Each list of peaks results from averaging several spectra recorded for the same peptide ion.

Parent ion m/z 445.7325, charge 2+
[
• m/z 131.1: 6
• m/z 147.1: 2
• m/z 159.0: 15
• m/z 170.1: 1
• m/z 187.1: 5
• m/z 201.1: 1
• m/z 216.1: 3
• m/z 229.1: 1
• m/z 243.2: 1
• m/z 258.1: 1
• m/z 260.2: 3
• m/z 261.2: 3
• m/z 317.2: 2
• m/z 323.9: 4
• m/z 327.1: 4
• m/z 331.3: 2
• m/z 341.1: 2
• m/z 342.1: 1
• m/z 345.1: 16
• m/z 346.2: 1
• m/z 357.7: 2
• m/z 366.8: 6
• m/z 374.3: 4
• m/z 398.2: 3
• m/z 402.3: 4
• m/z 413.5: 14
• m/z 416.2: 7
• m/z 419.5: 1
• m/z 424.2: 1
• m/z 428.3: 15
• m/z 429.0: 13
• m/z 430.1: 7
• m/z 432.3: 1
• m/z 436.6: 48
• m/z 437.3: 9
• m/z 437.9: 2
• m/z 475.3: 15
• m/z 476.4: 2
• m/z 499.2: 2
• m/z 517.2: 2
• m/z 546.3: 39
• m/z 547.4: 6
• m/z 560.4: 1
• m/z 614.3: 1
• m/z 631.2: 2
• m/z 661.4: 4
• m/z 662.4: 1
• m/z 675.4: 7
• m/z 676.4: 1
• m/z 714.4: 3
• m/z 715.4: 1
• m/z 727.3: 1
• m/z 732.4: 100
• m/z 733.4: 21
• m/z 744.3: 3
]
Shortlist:
#1 SAGEATNLK - high, 99%
Modifications: none
Chemical formula: C36H63N11O15
Bonds covered: 8 of 8
Protein: Vitellogenin-2 (VTG2, P02845)
Location: 1624-1632
Taxon: Gallus gallus
Peak labels:
[
• m/z 131.1: 6 "a2"
• m/z 147.1: 2 "unassigned"
• m/z 159.0: 15 "b2"
• m/z 170.1: 1 "unassigned"
• m/z 187.1: 5 "unassigned"
• m/z 201.1: 1 "unassigned"
• m/z 216.1: 3 "b3"
• m/z 229.1: 1 "unassigned"
• m/z 243.2: 1 "unassigned"
• m/z 258.1: 1 "unassigned"
• m/z 260.2: 3 "y2"
• m/z 261.2: 3 "unassigned"
• m/z 317.2: 2 "unassigned"
• m/z 323.9: 4 "unassigned"
• m/z 327.1: 4 "b4-18"
• m/z 331.3: 2 "unassigned"
• m/z 341.1: 2 "unassigned"
• m/z 342.1: 1 "unassigned"
• m/z 345.1: 16 "b4"
• m/z 346.2: 1 "unassigned"
• m/z 357.7: 2 "unassigned"
• m/z 366.8: 6 "y7(2+)"
• m/z 374.3: 4 "y3"
• m/z 398.2: 3 "b5-18"
• m/z 402.3: 4 "y8(2+)"
• m/z 413.5: 14 "unassigned"
• m/z 416.2: 7 "b5"
• m/z 419.5: 1 "unassigned"
• m/z 424.2: 1 "unassigned"
• m/z 428.3: 15 "unassigned"
• m/z 429.0: 13 "unassigned"
• m/z 430.1: 7 "unassigned"
• m/z 432.3: 1 "unassigned"
• m/z 436.6: 48 "precursor-18(2+)"
• m/z 437.3: 9 "unassigned"
• m/z 437.9: 2 "unassigned"
• m/z 475.3: 15 "y4"
• m/z 476.4: 2 "y4 iso1"
• m/z 499.2: 2 "unassigned"
• m/z 517.2: 2 "b6"
• m/z 546.3: 39 "y5"
• m/z 547.4: 6 "y5 iso1"
• m/z 560.4: 1 "unassigned"
• m/z 614.3: 1 "unassigned"
• m/z 631.2: 2 "unassigned"
• m/z 661.4: 4 "unassigned"
• m/z 662.4: 1 "unassigned"
• m/z 675.4: 7 "y6"
• m/z 676.4: 1 "y6 iso1"
• m/z 714.4: 3 "y7-18"
• m/z 715.4: 1 "unassigned"
• m/z 727.3: 1 "unassigned"
• m/z 732.4: 100 "y7"
• m/z 733.4: 21 "y7 iso1"
• m/z 744.3: 3 "b8"
]

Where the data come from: Source species: Gallus gallus. The fragments were produced by CID. Fragment tolerance: 0.5 m/z.